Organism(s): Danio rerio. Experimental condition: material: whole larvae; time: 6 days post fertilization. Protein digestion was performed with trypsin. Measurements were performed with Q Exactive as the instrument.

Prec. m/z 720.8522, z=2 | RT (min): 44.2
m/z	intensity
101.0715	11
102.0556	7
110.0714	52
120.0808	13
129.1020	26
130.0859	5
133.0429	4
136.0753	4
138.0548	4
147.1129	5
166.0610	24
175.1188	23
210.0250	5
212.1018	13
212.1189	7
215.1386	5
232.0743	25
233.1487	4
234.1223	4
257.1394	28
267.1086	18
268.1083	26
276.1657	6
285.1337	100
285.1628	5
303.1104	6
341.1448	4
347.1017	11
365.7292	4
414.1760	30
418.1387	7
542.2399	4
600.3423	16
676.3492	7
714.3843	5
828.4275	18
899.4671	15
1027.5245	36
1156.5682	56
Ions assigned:
* 101.0715 = immonium Q
* 102.0556 = immonium E
* 110.0714 = immonium H
* 120.0808 = immonium F
* 175.1188 = y(1)
* 212.1018 = internal NP
* 215.1386 = internal LT
* 257.1394 = a(2)
* 267.1086 = internal HE
* 276.1657 = y(2)
* 285.1337 = b(2)
* 414.1760 = b(3)
* 542.2399 = b(4)
* 600.3423 = y(5)
* 714.3843 = y(6)
* 828.4275 = y(7)
* 899.4671 = y(8)
* 1027.5245 = y(9)
* 1156.5682 = y(10)
Top hit: FHEQANNPNLTR
Conf.: high
Close rivals: -
Mods: none
Molecular formula: C61H93N21O20
Monoisotopic mass: 1439.6906 Da
Error: -0.5 ppm
Share of listed intensity explained: 71%
Cleavages seen: 8 of 11
Observed mass: 1439.690 Da
Order not fixed by the main ion series: F1-H2, P8-L10